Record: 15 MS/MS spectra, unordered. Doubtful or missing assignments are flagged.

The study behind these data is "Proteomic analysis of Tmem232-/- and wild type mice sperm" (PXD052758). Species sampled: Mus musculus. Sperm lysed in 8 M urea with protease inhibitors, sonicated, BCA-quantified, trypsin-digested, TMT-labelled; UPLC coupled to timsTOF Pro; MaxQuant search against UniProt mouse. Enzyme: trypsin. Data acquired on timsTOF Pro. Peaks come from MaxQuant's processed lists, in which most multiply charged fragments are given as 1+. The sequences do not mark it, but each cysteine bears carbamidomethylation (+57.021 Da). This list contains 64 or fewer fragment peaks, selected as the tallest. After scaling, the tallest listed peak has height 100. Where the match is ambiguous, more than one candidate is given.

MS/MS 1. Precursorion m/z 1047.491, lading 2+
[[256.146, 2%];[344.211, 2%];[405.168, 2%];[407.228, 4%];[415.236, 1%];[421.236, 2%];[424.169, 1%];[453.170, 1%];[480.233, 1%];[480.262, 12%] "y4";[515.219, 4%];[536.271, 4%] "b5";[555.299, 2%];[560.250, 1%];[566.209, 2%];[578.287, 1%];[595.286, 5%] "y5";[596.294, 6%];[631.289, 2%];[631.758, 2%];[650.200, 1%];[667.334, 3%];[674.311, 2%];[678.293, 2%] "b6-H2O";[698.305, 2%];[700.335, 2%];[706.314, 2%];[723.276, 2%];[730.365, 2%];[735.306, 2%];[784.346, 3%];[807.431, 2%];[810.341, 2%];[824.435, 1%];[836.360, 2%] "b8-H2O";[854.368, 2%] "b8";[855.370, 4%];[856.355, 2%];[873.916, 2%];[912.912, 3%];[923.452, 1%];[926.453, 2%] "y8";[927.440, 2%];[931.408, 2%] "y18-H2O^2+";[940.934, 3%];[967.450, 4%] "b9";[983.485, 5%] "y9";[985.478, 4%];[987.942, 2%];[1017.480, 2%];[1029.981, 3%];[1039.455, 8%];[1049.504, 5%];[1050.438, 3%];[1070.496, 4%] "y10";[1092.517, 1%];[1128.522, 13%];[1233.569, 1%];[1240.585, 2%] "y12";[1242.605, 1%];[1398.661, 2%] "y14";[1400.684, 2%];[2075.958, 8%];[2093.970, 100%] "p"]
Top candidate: LTGYTCSAIGSGPYAN(+0.98)HAPR (90%)

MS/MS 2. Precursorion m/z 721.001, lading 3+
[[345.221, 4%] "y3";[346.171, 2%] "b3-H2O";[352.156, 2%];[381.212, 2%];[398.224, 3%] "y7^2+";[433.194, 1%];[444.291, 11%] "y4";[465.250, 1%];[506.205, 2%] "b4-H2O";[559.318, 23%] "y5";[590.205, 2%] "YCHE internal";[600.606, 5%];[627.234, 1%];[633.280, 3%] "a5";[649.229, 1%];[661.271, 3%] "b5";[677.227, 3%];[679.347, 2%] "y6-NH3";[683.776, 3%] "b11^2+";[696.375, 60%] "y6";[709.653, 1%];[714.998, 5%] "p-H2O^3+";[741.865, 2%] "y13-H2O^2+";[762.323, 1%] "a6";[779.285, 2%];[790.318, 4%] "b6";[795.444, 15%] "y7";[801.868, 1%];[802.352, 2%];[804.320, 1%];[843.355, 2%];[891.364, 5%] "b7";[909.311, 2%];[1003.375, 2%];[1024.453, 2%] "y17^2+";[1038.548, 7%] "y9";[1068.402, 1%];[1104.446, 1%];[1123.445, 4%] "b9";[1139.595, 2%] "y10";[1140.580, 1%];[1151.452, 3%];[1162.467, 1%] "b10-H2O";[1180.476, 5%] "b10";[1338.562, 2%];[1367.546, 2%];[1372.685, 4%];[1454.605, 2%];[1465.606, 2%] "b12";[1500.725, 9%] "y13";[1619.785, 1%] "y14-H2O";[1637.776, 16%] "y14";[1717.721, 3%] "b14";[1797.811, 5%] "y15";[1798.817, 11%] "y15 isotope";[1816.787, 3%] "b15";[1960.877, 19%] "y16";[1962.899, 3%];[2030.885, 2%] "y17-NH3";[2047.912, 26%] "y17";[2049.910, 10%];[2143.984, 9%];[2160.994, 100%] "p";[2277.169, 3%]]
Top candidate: ISYCHETMTGWVHDVLGR (99%)

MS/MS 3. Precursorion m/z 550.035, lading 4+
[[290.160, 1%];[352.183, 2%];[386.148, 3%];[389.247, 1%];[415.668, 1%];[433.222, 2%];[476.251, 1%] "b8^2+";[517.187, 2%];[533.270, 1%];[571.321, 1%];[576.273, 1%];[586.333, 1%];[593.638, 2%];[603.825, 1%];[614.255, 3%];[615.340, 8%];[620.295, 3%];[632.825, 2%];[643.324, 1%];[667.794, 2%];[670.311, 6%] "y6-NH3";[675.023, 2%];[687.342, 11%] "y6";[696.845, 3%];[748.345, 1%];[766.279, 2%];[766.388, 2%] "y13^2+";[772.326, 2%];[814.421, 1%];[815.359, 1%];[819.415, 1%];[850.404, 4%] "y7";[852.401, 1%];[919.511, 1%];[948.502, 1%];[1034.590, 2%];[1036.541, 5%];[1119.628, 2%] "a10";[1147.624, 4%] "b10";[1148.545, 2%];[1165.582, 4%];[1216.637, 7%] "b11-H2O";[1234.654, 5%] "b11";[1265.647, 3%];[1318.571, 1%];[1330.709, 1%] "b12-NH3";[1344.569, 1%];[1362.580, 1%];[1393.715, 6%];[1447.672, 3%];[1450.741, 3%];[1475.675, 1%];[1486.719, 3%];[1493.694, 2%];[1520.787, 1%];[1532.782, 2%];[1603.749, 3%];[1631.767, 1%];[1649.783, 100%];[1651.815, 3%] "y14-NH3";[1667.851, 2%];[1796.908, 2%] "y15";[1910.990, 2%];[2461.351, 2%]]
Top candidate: SSILQHERPVSIYQSSID(-18.01)R (15%); or SSILQHERPVSIYQS(-18.01)SIDR (10%); or SSILQHERPVSIYQSS(-18.01)IDR (10%); or anything else (65%)
Positional isomers that this scan does not fully resolve.

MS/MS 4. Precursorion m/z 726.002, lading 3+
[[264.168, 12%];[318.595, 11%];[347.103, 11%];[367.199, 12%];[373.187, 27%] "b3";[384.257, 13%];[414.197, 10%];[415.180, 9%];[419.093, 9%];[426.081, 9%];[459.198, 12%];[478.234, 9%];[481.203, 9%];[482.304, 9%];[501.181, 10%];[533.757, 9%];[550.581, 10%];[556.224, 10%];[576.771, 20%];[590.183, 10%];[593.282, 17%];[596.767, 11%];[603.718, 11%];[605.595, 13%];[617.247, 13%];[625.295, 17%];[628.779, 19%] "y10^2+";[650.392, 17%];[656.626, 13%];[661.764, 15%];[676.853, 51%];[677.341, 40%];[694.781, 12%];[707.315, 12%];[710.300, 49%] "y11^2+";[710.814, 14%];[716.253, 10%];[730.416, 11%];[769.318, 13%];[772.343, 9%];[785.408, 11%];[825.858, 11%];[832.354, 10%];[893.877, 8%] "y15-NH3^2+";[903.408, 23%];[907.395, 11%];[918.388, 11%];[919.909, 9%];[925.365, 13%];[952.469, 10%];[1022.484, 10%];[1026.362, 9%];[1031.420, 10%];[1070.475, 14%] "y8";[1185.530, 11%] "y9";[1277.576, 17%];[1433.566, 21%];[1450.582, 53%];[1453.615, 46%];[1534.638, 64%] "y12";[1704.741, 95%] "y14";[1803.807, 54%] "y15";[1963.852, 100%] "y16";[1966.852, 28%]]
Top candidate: VICVGLN(+0.98)YADHCQEQNVR (60%); or anything else (40%)

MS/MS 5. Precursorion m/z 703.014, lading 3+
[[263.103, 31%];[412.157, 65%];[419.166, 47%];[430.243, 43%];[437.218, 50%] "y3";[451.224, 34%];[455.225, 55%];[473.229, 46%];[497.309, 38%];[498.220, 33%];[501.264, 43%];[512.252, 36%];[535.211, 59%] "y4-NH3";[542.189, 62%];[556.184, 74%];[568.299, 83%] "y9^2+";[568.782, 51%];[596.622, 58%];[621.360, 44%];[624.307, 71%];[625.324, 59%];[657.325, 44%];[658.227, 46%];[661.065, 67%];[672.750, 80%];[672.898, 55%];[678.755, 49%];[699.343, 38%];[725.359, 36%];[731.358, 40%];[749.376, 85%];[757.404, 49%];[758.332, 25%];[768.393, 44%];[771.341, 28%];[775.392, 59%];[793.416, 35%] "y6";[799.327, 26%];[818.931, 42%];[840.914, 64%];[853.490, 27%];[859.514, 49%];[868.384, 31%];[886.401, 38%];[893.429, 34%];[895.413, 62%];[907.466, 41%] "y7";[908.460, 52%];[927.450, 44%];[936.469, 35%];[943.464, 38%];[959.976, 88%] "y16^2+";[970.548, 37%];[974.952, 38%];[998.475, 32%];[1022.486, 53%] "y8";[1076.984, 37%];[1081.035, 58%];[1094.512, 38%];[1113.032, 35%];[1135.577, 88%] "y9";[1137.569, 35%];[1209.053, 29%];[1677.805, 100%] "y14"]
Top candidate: STLQEANDILN(+0.98)NLKDFDR (70%); or STLQEANDILNN(+0.98)LKDFDR (20%); or anything else (10%)
Positional isomers that this scan does not fully resolve.

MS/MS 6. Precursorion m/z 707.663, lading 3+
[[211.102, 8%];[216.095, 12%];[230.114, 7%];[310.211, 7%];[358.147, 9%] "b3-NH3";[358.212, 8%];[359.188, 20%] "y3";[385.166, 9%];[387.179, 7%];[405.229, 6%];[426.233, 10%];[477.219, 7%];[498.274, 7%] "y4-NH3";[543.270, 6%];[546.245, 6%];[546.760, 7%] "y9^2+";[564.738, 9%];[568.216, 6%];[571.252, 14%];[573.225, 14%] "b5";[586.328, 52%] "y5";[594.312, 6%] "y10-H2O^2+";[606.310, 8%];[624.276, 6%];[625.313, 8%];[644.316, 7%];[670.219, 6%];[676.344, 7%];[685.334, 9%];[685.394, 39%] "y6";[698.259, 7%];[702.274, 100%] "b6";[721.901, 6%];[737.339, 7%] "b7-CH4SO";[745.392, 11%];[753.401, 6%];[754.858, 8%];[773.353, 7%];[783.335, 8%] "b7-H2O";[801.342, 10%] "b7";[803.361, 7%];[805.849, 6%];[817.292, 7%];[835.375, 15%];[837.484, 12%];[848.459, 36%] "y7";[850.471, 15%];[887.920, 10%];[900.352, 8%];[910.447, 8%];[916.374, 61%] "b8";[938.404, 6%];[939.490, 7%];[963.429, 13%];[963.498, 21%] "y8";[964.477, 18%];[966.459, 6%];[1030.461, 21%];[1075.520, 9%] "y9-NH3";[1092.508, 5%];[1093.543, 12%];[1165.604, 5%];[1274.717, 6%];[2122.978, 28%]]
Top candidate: M(+15.99)NLSE(-18.01)EVDLEDYVARPDK (30%); or M(+15.99)NLSEE(-18.01)VDLEDYVARPDK (25%); or M(+15.99)NLS(-18.01)EEVDLEDYVARPDK (25%); or anything else (20%)
Positional isomers that this scan does not fully resolve.

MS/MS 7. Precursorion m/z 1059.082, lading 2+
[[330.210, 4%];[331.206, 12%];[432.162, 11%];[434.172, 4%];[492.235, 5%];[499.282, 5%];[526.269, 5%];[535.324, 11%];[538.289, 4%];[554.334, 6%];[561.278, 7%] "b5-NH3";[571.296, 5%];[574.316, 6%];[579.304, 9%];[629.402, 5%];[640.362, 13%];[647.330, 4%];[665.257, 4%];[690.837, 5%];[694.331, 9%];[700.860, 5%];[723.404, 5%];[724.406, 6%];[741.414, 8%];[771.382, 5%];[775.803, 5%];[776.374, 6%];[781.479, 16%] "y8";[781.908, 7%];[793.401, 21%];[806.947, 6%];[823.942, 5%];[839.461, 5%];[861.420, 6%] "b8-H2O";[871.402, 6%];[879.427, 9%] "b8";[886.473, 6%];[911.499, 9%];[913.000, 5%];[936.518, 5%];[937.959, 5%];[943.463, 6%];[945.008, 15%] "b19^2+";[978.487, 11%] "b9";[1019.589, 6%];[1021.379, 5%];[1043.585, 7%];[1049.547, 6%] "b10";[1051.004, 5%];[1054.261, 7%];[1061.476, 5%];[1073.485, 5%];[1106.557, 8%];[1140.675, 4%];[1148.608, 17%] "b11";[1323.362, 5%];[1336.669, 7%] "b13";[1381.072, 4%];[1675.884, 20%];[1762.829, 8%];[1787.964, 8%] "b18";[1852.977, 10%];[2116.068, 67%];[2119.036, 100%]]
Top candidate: QNHVVDVSVAVSTPAGLITPI (90%)

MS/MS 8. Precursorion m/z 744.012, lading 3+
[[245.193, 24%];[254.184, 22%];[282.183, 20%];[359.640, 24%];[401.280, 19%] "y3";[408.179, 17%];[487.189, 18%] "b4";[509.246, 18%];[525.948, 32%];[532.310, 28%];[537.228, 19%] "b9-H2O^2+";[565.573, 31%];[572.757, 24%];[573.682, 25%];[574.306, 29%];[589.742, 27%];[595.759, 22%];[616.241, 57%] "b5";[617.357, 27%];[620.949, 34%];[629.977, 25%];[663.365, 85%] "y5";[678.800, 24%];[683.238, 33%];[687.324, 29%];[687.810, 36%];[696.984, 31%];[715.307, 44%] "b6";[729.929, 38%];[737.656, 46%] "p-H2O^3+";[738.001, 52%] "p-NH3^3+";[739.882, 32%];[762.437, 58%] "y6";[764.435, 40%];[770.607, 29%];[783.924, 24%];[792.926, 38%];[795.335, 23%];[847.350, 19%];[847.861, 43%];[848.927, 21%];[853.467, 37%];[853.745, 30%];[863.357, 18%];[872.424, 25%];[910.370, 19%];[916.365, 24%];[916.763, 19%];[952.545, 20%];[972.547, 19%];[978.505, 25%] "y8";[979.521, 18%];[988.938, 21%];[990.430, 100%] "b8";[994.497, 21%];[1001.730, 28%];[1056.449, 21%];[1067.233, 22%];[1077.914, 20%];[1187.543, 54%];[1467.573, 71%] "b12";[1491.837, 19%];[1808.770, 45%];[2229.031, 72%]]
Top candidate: DYHAEVFQTCSEVMMLIR at M+1 (90%)

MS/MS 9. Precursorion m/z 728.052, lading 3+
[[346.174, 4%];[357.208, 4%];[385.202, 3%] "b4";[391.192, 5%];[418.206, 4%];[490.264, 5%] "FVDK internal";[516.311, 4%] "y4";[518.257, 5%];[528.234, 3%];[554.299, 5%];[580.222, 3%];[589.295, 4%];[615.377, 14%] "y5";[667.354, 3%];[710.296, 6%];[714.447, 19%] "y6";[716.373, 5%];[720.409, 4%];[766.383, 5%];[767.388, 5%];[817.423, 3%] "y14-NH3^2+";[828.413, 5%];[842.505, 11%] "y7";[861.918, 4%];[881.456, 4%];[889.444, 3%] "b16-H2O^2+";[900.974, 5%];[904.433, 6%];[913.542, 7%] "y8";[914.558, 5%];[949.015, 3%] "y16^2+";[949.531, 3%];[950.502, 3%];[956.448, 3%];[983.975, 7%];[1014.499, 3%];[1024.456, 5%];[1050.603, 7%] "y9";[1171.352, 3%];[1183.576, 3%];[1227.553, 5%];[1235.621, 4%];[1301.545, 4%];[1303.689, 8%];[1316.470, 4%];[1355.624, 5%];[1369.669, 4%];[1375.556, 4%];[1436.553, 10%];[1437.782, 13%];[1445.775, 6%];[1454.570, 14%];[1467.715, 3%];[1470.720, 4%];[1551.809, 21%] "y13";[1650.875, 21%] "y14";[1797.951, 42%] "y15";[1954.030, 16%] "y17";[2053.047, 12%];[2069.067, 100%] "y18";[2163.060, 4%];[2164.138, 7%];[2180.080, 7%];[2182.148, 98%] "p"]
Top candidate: IN(+0.98)GVFVDKEEHAQVVELVR (95%)

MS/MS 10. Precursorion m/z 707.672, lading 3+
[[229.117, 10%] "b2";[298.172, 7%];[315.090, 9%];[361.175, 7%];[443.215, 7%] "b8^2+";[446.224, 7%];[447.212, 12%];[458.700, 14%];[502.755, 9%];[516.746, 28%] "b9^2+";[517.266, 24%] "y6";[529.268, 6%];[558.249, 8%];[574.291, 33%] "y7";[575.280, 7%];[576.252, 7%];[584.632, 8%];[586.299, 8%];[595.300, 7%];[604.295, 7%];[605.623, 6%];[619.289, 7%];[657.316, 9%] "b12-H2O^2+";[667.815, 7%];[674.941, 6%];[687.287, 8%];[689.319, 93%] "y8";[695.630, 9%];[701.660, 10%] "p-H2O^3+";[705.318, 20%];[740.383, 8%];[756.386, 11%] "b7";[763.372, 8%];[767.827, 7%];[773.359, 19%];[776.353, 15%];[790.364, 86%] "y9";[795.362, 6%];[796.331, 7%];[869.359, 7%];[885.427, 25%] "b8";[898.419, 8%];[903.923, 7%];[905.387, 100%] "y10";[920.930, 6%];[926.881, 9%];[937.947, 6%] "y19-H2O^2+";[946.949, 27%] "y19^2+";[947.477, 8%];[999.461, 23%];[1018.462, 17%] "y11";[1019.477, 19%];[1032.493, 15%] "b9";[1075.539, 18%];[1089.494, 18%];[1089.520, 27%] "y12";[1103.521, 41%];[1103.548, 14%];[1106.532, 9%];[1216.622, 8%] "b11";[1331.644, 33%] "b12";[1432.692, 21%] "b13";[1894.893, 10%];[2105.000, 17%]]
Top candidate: VEVGKDQEFAIDTN(+0.98)GAGGQGK (85%); or VEVGKDQEFAIDTNGAGGQ(+0.98)GK (5%)
Positional isomers that this scan does not fully resolve.

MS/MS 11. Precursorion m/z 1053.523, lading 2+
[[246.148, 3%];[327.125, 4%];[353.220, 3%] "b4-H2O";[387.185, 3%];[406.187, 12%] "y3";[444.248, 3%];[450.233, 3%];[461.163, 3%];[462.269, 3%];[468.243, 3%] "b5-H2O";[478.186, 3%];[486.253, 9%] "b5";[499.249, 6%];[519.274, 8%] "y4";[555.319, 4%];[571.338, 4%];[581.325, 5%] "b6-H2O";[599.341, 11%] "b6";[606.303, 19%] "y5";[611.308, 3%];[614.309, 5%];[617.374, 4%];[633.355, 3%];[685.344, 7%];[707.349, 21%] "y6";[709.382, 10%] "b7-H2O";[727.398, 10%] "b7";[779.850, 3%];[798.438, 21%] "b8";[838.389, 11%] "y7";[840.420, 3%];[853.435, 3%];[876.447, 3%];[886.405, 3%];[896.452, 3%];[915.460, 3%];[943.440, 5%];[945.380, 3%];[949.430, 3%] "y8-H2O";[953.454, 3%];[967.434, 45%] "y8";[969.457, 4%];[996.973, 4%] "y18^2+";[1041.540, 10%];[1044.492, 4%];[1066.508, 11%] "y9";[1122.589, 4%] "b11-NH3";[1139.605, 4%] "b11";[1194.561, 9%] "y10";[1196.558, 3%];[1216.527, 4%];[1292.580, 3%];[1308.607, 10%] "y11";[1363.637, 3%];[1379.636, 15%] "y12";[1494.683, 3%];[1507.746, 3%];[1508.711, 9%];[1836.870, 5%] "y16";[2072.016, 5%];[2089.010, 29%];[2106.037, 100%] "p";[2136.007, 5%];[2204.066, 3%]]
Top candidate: LGVTDLQANQVEMTSLCAR (99%)

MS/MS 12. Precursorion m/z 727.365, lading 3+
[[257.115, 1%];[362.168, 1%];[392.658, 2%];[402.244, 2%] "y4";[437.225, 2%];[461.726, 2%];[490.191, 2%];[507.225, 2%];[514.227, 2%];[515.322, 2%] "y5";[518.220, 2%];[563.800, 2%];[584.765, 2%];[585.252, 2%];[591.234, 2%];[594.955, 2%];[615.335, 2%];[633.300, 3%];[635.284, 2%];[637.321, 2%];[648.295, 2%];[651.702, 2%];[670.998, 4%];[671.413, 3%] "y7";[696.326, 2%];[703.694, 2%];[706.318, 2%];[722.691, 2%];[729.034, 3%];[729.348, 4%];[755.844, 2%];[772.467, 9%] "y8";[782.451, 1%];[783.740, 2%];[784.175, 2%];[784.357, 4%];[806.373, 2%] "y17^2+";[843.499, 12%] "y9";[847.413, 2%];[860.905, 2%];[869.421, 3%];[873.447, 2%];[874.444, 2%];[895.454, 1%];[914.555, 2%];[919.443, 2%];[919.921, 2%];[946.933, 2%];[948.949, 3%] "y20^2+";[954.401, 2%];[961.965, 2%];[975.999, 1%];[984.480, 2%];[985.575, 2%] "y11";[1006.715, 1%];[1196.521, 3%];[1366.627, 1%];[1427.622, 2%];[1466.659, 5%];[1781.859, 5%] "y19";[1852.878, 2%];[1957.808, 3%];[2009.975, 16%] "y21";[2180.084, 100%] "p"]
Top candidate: AVLDVAETGTEAAAATGVIGGIR, carrying a calcium ion in place of two protons (+37.947 Da) at an undetermined site (90%)

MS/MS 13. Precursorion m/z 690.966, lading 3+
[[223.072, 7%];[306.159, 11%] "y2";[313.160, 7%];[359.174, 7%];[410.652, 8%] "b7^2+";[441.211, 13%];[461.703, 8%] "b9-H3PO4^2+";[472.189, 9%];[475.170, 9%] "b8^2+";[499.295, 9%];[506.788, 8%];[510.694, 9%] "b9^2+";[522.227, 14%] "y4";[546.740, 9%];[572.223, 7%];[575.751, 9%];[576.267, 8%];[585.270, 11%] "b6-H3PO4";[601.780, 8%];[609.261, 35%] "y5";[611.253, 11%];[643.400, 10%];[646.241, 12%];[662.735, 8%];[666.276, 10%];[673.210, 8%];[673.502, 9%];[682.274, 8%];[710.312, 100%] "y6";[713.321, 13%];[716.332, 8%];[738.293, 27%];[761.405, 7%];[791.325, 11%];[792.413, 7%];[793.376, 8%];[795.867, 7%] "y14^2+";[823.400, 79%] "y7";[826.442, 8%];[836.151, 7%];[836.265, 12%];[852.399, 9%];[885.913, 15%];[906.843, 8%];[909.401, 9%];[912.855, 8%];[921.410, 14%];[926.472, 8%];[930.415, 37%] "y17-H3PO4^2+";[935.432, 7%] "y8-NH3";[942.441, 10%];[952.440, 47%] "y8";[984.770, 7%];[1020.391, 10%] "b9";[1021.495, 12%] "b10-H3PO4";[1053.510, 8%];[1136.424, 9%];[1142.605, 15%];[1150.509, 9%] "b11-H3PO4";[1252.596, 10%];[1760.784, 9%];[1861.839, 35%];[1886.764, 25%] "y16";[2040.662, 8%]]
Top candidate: IAS(+79.97)EMAHEAVELTSSEMR (95%)

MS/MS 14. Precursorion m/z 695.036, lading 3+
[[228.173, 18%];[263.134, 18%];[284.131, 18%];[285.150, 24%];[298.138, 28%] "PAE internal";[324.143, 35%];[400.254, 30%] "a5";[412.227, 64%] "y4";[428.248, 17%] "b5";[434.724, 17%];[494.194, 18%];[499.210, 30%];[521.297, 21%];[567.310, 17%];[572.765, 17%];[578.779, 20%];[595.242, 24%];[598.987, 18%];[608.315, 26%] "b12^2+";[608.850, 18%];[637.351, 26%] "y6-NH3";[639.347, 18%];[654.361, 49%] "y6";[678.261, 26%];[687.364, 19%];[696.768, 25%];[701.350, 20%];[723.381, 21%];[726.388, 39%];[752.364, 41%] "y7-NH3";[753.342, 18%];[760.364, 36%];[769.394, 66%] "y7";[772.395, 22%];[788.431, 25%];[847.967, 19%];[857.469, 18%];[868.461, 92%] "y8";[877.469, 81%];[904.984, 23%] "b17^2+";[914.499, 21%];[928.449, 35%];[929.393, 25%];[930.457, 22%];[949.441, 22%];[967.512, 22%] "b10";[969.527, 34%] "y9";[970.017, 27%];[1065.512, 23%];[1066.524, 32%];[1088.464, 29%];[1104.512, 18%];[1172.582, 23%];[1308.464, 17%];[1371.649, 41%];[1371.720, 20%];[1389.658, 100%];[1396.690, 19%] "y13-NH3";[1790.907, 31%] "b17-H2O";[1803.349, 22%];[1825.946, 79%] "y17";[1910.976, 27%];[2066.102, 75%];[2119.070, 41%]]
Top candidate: TGVAVNKPAEFTVDAK(+43.01)HAGK (40%); or anything else (60%)

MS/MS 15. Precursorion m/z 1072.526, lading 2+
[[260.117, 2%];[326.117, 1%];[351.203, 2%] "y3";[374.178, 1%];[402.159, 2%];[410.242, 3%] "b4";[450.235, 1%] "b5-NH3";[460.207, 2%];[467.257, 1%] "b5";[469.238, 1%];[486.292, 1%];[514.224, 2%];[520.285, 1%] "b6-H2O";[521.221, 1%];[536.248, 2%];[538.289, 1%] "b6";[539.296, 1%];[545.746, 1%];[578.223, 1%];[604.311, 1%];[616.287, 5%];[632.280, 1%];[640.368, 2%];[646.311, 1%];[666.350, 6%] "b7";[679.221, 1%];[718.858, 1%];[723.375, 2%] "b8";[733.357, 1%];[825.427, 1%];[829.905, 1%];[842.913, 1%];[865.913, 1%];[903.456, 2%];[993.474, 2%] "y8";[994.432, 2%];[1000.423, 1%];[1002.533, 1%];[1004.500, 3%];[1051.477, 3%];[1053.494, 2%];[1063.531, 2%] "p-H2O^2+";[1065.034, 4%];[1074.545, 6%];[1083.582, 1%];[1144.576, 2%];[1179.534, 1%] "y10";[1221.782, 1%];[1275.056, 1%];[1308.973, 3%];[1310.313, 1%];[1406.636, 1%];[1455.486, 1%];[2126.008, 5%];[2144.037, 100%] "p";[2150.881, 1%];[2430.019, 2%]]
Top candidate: PAQLGAQGLEADAQQWEFGK (90%)